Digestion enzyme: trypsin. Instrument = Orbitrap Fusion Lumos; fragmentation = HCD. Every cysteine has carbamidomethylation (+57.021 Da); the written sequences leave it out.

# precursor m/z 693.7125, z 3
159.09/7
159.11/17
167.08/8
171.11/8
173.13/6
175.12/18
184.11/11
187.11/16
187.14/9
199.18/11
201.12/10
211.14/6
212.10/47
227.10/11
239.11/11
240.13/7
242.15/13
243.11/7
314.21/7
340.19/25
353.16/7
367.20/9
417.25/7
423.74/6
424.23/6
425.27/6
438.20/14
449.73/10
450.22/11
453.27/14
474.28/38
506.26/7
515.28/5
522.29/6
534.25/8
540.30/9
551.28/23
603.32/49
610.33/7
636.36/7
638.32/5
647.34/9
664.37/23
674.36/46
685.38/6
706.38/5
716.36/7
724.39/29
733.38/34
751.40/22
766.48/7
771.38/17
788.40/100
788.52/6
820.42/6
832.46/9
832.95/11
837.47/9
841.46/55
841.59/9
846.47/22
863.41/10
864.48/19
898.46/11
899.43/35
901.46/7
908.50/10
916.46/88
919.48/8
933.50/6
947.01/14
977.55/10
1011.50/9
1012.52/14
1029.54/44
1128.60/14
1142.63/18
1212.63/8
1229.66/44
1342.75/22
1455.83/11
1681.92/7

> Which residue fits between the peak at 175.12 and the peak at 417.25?
The gap amounts to 242.13; the matching residue is lysine (K) with a diglycine remnant of ubiquitin at residue mass 242.14.

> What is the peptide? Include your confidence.
* VSPNPELLSLLQNAEGK[GG]R (prob. 0.99)

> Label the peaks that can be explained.
* 175.12 = y(1)
* 417.25 = y(2)
* 474.28 = y(3)
* 603.32 = y(4)
* 674.36 = y(5)
* 788.40 = y(6)
* 916.46 = y(7)
* 1029.54 = y(8)
* 515.28 = y(8)^2
* 1142.63 = y(9)
* 1229.66 = y(10)
* 1342.75 = y(11)
* 1455.83 = y(12)
* 1681.92 = y(14)
* 841.46 = y(14)^2
* 947.01 = y(16)^2
* 187.11 = b(2)
* 771.38 = y(6)-NH3
* 898.46 = y(7)-H2O
* 899.43 = y(7)-NH3
* 449.73 = y(7)-H2O^2
* 450.22 = y(7)-NH3^2
* 1012.52 = y(8)-NH3
* 1212.63 = y(10)-NH3
* 832.95 = y(14)-NH3^2
* 832.46 = b(8)-H2O
* 919.48 = b(9)-H2O
* 159.11 = a(2)
* 173.13 = int LS-CO
* 184.11 = int PN-CO
* 201.12 = int LS
* 212.10 = int PN
* 227.10 = int PE
* 242.15 = int LQ
* 243.11 = int QN
* 314.21 = int LLS
* 340.19 = int PEL
* 438.20 = int PNPE
* 453.27 = int PELL
* 540.30 = int PELLS
* 551.28 = int PNPEL
* 664.37 = int PNPELL

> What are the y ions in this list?
y1, y2, y3, y4, y5, y6, y7, y8, y9, y10, y11, y12, y14 and y16.

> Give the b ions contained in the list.
b2.